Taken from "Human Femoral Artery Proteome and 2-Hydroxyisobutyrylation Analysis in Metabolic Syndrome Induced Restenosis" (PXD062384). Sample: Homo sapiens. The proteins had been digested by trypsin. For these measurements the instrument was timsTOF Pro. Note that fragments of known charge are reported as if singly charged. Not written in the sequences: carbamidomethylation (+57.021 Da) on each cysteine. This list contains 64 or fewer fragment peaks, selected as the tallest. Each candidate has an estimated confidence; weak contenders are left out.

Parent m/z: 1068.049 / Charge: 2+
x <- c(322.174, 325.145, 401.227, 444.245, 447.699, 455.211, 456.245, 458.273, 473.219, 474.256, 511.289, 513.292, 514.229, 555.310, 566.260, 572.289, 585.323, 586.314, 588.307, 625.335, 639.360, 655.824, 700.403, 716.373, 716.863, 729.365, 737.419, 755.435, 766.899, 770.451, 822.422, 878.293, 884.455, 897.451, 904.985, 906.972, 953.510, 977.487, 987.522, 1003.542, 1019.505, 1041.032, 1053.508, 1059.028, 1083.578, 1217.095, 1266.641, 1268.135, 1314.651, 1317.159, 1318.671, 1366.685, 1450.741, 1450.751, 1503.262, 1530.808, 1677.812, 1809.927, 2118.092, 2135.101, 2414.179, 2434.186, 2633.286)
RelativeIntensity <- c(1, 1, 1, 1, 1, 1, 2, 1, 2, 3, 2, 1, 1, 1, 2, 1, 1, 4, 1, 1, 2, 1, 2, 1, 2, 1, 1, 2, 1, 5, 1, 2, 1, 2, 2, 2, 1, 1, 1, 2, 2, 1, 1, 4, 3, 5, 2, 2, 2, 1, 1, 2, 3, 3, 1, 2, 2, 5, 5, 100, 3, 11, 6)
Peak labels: y_7 770.451; y_10 1083.578; y_13 1450.741; y_18++ 1003.542; b_4 473.219; b_5 586.314; b_7 822.422; y_13-H2O++ 716.863; y_14-NH3++ 766.899; b_4-H2O 455.211; p-H2O++ 1059.028; p 2135.101
Assignment: ETIELVHTEPTDVAQLPSR
ID confidence: highly likely
Calculated mass: 2134.0906 Da; Share of listed intensity explained: 54%; Bonds covered: 7 of 18; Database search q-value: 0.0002; Protein match: Twinfilin-2 (TWF2, Q6IBS0); Protein positions: 210-228; Organism: Homo sapiens; Neutral mass: 2134.083 Da